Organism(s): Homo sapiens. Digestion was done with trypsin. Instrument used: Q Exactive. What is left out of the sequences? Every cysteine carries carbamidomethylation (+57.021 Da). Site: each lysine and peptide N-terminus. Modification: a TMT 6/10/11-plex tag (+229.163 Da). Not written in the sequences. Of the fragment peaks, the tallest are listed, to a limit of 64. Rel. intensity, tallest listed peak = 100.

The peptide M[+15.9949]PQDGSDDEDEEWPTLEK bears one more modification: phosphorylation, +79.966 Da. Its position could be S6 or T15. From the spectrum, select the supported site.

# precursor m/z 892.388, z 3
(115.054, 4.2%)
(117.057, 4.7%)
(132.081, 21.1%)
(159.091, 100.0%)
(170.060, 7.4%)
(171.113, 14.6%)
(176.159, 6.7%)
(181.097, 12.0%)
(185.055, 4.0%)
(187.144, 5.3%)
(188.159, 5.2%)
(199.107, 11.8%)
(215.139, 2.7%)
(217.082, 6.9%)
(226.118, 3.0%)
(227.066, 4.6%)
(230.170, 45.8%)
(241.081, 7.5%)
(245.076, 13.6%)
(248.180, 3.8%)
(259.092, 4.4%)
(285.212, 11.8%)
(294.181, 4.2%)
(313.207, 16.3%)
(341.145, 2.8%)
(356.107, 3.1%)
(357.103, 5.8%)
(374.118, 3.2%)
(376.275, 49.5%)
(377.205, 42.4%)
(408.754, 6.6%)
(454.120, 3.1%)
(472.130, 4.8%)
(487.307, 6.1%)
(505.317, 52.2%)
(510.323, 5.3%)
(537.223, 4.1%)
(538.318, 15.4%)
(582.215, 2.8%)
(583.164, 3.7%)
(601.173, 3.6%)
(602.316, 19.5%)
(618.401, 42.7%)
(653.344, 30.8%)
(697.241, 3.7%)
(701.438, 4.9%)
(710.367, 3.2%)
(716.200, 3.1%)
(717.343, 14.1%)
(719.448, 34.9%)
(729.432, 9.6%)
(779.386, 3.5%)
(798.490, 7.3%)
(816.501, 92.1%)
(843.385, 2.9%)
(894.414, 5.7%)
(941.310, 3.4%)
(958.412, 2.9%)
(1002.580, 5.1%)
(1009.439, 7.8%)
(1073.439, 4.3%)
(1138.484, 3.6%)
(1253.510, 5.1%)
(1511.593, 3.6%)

The site of modification is S6; the peptide is M[+15.9949]PQDGS[+79.9663]DDEDEEWPTLEK. With the modification on S6 there is a fit to y5++ at 408.754, y4 at 719.448 and y5 at 816.501; with it on T15 there is not.

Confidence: secure
Assigned peaks:
| m/z | ion |
|---|---|
| 159.091 | imm. W |
| 171.113 | internal PT-CO |
| 181.097 | internal PT-H2O |
| 187.144 | internal TL-CO |
| 199.107 | internal PT |
| 215.139 | internal TL |
| 217.082 | internal DE-CO |
| 226.118 | internal PQ |
| 227.066 | internal DE-H2O |
| 230.170 | tag ion |
| 241.081 | internal EE-H2O |
| 245.076 | internal DE |
| 259.092 | internal EE |
| 341.145 | internal PQD |
| 356.107 | internal EDE-H2O |
| 374.118 | internal EDE |
| 376.275 | y1 |
| 377.205 | b1 |
| 408.754 | y5++ |
| 487.307 | y2-H2O |
| 505.317 | y2 |
| 538.318 | b3-CH4SO |
| 602.316 | b3 |
| 618.401 | y3 |
| 653.344 | b4-CH4SO |
| 701.438 | y4-H2O |
| 710.367 | b5-CH4SO |
| 717.343 | b4 |
| 719.448 | y4 |
| 798.490 | y5-H2O |
| 816.501 | y5 |
| 843.385 | b6-H3PO4 |
| 958.412 | b7-H3PO4 |
| 1002.580 | y6 |
| 1073.439 | b8-H3PO4 |